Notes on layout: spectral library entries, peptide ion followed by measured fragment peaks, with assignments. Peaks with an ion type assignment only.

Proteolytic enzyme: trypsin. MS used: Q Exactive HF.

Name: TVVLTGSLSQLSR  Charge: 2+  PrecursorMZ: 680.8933
[101.0707, 10.2] <immonium Q>
[173.1275, 78.0] <a2>
[175.1187, 22.9] <y1>
[183.1114, 6.6] <b2-H2O>
[201.1223, 100.0] <b2>
[300.1909, 40.1] <b3>
[590.3219, 22.4] <y5>
[703.4066, 8.2] <y6>
[790.4350, 13.4] <y7>
[847.4607, 63.9] <y8>
[948.5075, 82.7] <y9>
[1043.5767, 6.5] <y10-H2O>
[1061.5930, 55.7] <y10>
[1160.6625, 27.5] <y11>
Chance of being right: 0.99

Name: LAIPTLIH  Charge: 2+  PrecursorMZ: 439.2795
[110.0710, 30.0] <immonium H>
[156.0760, 100.0] <y1>
[157.1327, 59.3] <a2>
[171.1111, 6.5] <internal PT-CO>
[181.0960, 21.8] <internal PT-H2O>
[185.1275, 93.3] <b2>
[199.1064, 22.6] <internal PT>
[199.1795, 27.7] <internal LI-CO>
[215.1378, 5.2] <internal TL>
[227.1737, 10.4] <internal LI>
[251.1470, 5.0] <y2-H2O>
[269.1595, 41.2] <y2>
[290.6751, 45.7] <y5++>
[294.1794, 43.9] <internal IPT-H2O>
[312.1905, 72.7] <internal IPT>
[382.2436, 14.5] <y3>
[425.2722, 31.2] <internal IPTL>
[483.2869, 10.2] <y4>
[562.3331, 8.7] <y5-H2O>
[580.3432, 67.5] <y5>
[693.4258, 4.8] <y6>
Chance of being right: 0.99

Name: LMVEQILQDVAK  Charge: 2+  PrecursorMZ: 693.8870
[101.0711, 5.7] <immonium Q>
[104.0530, 7.5] <immonium M>
[129.1019, 11.3] <y1-H2O>
[130.0862, 3.9] <y1-NH3>
[147.1127, 14.6] <y1>
[201.1225, 11.1] <y2-NH3>
[203.1203, 12.5] <internal MV-CO>
[217.1362, 100.0] <a2>
[218.1507, 15.1] <y2>
[229.1174, 16.1] <internal VE>
[231.1161, 7.7] <internal MV>
[240.0977, 7.5] <internal EQ-H2O>
[242.1493, 6.3] <internal QI>
[244.0934, 4.1] <internal QD>
[245.1310, 84.8] <b2>
[258.1082, 8.9] <internal EQ>
[317.2175, 11.3] <y3>
[344.2001, 10.6] <b3>
[353.1810, 8.0] <internal EQI-H2O>
[355.2309, 4.2] <internal QIL>
[357.1751, 31.3] <internal VEQ>
[360.1591, 5.3] <internal MVE>
[371.1907, 8.3] <internal EQI>
[414.1967, 3.4] <internal QDVA>
[432.2425, 16.5] <y4>
[448.7625, 7.6] <y8-H2O++>
[456.2441, 5.5] <internal LQDV>
[473.2444, 4.9] <b4>
[484.2772, 3.5] <internal EQIL>
[542.2859, 5.8] <y5-H2O>
[543.2758, 7.9] <y5-NH3>
[560.3008, 28.7] <y5>
[601.2961, 3.5] <b5>
[673.3864, 55.9] <y6>
[786.4691, 27.0] <y7>
[897.5015, 15.2] <y8-NH3>
[914.5338, 21.1] <y8>
[1025.5575, 8.3] <y9-H2O>
[1043.5690, 35.4] <y9>
[1125.6010, 4.0] <y10-NH3>
[1142.6418, 29.8] <y10>
[1273.6589, 3.6] <y11>
Chance of being right: 0.99